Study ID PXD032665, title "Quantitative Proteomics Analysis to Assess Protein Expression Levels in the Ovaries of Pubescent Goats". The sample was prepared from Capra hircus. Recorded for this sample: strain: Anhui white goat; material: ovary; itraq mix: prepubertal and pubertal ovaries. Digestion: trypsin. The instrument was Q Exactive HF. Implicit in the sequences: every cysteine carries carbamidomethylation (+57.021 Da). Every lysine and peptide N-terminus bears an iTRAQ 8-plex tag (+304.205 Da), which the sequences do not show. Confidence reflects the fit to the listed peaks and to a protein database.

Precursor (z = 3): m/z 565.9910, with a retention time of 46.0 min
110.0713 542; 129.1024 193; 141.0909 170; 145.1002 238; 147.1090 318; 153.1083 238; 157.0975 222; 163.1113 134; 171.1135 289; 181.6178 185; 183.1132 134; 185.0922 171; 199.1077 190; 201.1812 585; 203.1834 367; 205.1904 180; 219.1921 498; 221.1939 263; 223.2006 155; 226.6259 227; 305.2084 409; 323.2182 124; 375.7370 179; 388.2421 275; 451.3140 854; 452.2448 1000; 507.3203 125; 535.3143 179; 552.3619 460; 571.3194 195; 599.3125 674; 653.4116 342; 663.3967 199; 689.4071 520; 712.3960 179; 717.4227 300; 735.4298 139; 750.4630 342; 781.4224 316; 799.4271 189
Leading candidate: M(ox)FLSFPTTK
Confidence in the match: 99%
Mass error: -0.9 ppm
Backbone bonds with an ion: 8 of 8
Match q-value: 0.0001
Order not fixed by the main ion series: none
Ions assigned: whole tag = 305.2084; y4++ = 375.7370; y1 = 451.3140; b1 = 452.2448; b2-CH4SO = 535.3143; y2 = 552.3619; a2 = 571.3194; b2 = 599.3125; y3 = 653.4116; b3 = 712.3960; b4-CH4SO = 735.4298; y4 = 750.4630; b4-H2O = 781.4224; b4 = 799.4271